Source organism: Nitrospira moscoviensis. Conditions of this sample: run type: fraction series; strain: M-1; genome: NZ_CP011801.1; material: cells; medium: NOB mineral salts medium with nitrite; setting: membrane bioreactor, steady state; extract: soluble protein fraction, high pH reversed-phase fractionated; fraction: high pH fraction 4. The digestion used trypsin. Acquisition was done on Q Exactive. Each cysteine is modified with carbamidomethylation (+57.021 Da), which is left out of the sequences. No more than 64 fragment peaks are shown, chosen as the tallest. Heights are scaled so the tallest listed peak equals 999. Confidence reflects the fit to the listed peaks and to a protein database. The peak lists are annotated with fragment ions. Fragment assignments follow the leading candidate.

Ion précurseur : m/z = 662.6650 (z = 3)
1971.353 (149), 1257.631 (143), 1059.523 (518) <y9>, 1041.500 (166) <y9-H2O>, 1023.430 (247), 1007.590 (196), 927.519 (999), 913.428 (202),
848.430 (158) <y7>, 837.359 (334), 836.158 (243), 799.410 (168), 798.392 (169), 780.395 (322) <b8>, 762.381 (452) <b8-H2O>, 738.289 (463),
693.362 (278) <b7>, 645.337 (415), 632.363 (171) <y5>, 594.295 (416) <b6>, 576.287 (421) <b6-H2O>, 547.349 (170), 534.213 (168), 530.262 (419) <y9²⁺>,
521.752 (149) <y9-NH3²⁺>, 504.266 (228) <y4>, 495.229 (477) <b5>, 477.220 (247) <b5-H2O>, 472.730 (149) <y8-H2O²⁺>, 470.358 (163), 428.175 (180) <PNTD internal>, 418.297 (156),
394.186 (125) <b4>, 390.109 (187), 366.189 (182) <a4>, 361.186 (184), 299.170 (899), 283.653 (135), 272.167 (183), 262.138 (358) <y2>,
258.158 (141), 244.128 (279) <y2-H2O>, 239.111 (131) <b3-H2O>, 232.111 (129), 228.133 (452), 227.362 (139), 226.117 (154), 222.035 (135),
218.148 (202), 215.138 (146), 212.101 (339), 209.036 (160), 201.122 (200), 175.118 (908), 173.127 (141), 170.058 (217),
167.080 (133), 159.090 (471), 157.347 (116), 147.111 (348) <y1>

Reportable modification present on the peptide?
No modifications to list.

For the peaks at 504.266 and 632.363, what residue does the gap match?
The match is lysine (K): gap 128.097, residue mass 128.095.

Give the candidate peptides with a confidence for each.
AANHTVVSFPNTDKLEDK
Estimated confidence: 99%